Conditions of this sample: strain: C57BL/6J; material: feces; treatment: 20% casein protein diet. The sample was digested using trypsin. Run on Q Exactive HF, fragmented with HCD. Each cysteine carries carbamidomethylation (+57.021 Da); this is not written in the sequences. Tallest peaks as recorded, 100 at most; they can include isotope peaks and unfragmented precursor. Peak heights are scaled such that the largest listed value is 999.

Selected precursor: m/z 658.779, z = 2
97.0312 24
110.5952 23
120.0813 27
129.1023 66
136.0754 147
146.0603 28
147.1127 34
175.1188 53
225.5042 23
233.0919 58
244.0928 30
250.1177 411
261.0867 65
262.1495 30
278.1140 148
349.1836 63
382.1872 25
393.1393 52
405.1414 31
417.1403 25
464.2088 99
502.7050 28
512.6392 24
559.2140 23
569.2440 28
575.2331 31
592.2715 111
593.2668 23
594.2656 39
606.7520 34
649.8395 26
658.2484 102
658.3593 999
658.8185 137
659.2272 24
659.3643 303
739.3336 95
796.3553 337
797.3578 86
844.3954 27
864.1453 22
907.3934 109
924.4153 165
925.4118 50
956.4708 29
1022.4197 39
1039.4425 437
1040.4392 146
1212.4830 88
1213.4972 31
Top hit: NYDQGFQDSSR
Chance of being right: 99%
Modifications: none
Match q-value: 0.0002
Protein: Xaa-Pro aminopeptidase 2 (Xpnpep2, B1AVD1)
Observed mass: 1315.543 Da
Order not fixed by the main ion series: N1-Y2
Assignments:
mz,ion
120.0813,immonium F
136.0754,immonium Y
175.1188,y1
244.0928,internal-DQ
250.1177,a2
261.0867,b2-17
262.1495,y2
278.1140,b2
349.1836,y3
393.1393,b3
464.2088,y4
575.2331,y5-17
592.2715,y5
739.3336,y6
796.3553,y7
797.3578,y7+i
907.3934,y8-17
924.4153,y8
925.4118,y8+i
1022.4197,y9-17
1039.4425,y9
1040.4392,y9+i